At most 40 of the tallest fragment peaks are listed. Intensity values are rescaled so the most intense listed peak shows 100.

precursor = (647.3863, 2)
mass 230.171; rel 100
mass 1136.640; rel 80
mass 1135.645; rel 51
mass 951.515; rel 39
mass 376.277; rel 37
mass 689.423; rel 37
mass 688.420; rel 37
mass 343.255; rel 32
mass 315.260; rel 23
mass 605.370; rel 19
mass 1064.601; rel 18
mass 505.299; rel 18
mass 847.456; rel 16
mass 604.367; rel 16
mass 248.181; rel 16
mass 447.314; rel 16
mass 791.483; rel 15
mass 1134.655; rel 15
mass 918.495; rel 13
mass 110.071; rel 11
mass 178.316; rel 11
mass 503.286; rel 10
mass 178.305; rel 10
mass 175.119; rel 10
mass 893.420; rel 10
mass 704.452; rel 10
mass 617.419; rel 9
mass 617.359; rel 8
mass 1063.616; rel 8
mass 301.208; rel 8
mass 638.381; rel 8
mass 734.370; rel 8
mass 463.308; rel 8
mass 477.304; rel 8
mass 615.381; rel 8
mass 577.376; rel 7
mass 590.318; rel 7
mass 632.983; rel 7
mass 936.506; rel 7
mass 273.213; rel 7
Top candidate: (+229.16)-IC(+57.02)SSGLAK(+229.16), high
Precursor mass error: +4.1 ppm; Bonds covered: 7 of 7; Observed mass: 1292.758 Da; Residues the ladder does not order: none
Assigned peaks: 376.277 is y1 | 447.314 is y2 | 617.419 is y4 | 704.452 is y5 | 791.483 is y6 | 951.515 is y7 | 343.255 is b1 | 503.286 is b2 | 590.318 is b3 | 734.370 is b5 | 847.456 is b6 | 918.495 is b7 | 315.260 is a1 | 638.381 is parent-H2O++ | 230.171 is tag ion

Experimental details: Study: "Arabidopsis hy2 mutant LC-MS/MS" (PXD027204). In terms of species, the sample is from Arabidopsis thaliana. Experimental condition: strain: Col-4; material: seedlings; genotype: wild type; medium: half-strength Murashige and Skoog, 1% sucrose, agar; fraction: 5. The enzyme used for digestion was trypsin. Fragmentation was carried out by HCD, with Orbitrap Fusion Lumos as the instrument.